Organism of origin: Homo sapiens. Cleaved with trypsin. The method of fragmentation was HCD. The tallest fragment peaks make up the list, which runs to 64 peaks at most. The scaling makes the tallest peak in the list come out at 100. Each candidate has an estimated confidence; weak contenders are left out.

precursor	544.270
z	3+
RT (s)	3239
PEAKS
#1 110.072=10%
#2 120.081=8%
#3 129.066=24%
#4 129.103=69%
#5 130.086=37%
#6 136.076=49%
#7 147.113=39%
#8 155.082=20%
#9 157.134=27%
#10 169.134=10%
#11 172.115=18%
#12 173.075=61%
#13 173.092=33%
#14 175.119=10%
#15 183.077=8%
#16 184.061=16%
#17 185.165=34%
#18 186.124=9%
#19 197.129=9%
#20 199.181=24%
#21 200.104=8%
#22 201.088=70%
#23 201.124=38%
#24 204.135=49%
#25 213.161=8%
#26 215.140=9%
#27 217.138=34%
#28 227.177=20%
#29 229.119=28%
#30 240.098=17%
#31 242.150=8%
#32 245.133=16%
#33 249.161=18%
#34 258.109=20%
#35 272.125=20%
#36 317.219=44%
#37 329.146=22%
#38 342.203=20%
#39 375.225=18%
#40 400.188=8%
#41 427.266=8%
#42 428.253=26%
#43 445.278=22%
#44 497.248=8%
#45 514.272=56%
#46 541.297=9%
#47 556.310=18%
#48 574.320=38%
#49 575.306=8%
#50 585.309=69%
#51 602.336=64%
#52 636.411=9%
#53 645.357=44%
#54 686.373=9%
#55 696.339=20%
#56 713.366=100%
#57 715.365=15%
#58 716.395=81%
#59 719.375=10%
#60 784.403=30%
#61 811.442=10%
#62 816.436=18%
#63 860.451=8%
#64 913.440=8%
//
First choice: (carb)-MLIDAQAEAAEQLGK
Reliability: 0.90
Modifications: carbamylation on the N-terminus
Elemental formula: C68H115N19O25S
Theoretical neutral mass: 1629.8032 Da
Protein: Rap1 GTPase-GDP dissociation stimulator 1 (RAP1GDS1, P52306)
Location: 428-442
Order not shown by the fragments: M1-E8
Peak annotations:
129.103: y1-H2O
130.086: y1-NH3
147.113: y1
186.124: y2-H2O
204.135: y2
272.125: int. AEA
317.219: y3
329.146: int. QAE
342.203: int. LID
427.266: y4-H2O
428.253: y4-NH3
445.278: y4
556.310: y5-H2O
574.320: y5
645.357: y6
716.395: y7